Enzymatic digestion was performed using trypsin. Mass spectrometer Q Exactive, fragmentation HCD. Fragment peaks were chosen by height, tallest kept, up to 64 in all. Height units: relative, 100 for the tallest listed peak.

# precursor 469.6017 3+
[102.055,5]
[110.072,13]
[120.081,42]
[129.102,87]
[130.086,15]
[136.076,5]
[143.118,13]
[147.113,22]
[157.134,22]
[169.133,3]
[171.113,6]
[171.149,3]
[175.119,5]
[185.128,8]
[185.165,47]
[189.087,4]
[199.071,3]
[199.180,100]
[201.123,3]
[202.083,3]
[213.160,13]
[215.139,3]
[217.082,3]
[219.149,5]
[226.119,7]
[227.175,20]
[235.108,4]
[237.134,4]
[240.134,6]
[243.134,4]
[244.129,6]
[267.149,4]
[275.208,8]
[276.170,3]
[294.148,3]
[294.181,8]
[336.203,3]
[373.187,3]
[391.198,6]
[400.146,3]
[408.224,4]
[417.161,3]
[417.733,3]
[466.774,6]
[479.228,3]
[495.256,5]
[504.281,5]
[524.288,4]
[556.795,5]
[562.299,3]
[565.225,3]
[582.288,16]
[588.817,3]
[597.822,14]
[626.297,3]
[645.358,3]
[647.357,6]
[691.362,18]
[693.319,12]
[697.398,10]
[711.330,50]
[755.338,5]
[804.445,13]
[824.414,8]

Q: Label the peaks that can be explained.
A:
ion	m/z
y1-H2O	129.10
a2	185.17
immonium F	120.08
y1	147.11
y6	691.36
y1-NH3	130.09
y10^2	597.82
b2	213.16
y7	804.45
y2	275.21
y8^2	466.77
int. FDK	391.20
y11^2	647.36
int. FDKI	504.28
immonium E	102.06
y9^2	524.29
y4^2	267.15
y10-H2O^2	588.82
int. SAEE	417.16

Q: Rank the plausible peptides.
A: IVFDKISAEEKK, probability 99%

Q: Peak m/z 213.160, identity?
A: The peak at m/z 213.160 comes from b2, that is, the first 2 residues (IV), charge 1+.

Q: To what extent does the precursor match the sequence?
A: The deviation from the calculated m/z of 469.6012 is +1.1 ppm.

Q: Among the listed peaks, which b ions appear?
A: b2.

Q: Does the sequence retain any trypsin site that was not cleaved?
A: 2, namely after K5 and K11.